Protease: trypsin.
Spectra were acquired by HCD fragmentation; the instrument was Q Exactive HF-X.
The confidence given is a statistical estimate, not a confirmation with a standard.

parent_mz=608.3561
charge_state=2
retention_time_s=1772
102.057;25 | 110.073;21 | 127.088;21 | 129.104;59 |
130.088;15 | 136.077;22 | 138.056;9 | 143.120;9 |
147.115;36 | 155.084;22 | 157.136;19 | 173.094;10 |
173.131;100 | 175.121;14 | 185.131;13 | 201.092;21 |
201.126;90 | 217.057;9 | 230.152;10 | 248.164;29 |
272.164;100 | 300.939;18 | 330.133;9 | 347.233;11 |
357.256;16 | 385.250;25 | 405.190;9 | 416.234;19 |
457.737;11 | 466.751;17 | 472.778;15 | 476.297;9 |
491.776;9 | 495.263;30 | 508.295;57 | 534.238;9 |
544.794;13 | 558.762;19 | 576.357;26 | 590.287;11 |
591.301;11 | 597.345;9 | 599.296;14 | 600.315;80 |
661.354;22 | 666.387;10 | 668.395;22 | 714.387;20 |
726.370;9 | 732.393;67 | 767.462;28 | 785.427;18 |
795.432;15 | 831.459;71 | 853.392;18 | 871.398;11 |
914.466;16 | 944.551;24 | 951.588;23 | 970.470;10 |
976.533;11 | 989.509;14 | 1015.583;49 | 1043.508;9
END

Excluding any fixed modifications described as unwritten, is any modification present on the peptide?
Yes, namely oxidation on M8.

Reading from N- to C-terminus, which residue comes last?
R, that is, arginine.

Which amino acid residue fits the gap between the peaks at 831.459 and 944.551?
Gap: 113.092 | Match: leucine or isoleucine (L/I) | Residue mass: 113.084

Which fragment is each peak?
{"y1": 175.121, "y5": 661.354, "y6": 732.393, "y7": 831.459, "y7++": 416.234, "y8": 944.551, "y8++": 472.778, "y9": 1015.583, "y9++": 508.295, "b2": 201.126, "b3": 272.164, "b4": 385.250, "y6-CH4SO": 668.395, "y7-CH4SO": 767.462, "y9-CH4SO": 951.588, "y9-CH4SO++": 476.297, "a2": 173.131, "a4": 357.256, "precursor-CH4SO++": 576.357, "internal AI-CO": 157.136, "internal AI": 185.131}

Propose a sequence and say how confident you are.
TVAIVANM(+15.99)KPR
ID confidence: 99%

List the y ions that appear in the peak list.
y1, y5, y6, y7, y8 and y9.

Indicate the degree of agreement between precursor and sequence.
Expected m/z 608.3475; deviation +14.1 ppm.